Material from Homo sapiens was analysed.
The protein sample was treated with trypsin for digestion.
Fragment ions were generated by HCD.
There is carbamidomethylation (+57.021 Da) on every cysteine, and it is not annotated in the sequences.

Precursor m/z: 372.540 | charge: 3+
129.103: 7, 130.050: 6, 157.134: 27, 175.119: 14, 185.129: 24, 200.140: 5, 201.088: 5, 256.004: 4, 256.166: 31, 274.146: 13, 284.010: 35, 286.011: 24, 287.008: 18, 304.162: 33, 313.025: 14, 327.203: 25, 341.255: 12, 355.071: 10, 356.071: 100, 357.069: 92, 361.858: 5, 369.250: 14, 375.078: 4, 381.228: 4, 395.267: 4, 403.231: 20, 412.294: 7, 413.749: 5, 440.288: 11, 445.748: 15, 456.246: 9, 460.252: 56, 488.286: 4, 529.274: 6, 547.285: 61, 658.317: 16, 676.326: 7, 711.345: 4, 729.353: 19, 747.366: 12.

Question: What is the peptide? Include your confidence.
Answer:
1) LAAIAESGVER | 99%

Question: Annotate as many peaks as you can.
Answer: a2 (157.134), y1 (175.119), b2 (185.129), AE internal (201.088), b3 (256.166), y5²⁺ (274.146), y2 (304.162), AAIA internal (327.203), a4 (341.255), b4 (369.250), y3 (403.231), a5 (412.294), b5 (440.288), y4 (460.252), y5-H2O (529.274), y5 (547.285), y6-H2O (658.317), y6 (676.326), y7-H2O (729.353), y7 (747.366)

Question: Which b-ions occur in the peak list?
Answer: b2, b3, b4 and b5.

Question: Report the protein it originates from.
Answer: Proteasome subunit beta type-6 (PSMB6, P28072), residues 210 to 220.

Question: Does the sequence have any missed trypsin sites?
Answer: No site was missed.

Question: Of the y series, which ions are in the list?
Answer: y1, y2, y3, y4, y5, y6 and y7.